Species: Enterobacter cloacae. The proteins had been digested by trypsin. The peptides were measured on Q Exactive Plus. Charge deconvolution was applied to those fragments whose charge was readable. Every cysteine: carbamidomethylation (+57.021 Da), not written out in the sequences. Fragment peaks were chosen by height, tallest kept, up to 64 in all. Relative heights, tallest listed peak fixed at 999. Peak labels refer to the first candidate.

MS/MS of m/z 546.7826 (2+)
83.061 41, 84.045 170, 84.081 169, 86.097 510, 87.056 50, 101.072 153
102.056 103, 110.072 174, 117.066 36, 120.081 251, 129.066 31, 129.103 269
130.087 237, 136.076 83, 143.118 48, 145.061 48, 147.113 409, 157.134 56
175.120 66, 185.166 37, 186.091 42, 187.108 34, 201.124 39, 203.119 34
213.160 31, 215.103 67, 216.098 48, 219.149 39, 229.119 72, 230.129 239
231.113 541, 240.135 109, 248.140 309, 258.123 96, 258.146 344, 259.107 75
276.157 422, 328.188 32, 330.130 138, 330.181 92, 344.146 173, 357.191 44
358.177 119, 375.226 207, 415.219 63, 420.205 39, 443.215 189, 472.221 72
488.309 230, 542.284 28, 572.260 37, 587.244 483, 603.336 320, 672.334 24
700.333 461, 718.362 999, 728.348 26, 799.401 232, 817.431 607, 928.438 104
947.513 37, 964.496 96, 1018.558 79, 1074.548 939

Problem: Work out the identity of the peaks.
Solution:
m/z 718.36: y6
m/z 817.43: y7
m/z 86.10: immonium L/I
m/z 587.24: b5-H2O
m/z 700.33: b6-H2O
m/z 276.16: y2
m/z 147.11: y1
m/z 258.15: y2-H2O
m/z 603.34: y5
m/z 248.14: a2
m/z 129.10: y1-H2O
m/z 120.08: immonium F
m/z 130.09: y1-NH3
m/z 799.40: b7-H2O
m/z 488.31: y4
m/z 375.23: y3
m/z 443.22: int. VDDL
m/z 344.15: int. DDL
m/z 84.05: immonium E-H2O
m/z 84.08: immonium K-NH3
m/z 101.07: a1
m/z 330.13: int. VDD
m/z 358.18: b3-NH3
m/z 928.44: b8-H2O
m/z 102.06: immonium E
m/z 964.50: y8
m/z 258.12: b2-H2O
m/z 259.11: b2-NH3
m/z 229.12: int. DL
m/z 472.22: b4-H2O
m/z 215.10: int. VD
m/z 357.19: b3-H2O
m/z 201.12: int. DL-CO
m/z 185.17: int. LV-CO
m/z 187.11: int. VD-CO
m/z 328.19: int. DLV
m/z 213.16: int. LV

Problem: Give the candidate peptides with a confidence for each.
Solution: QFVDDLVEK
Conf.: very high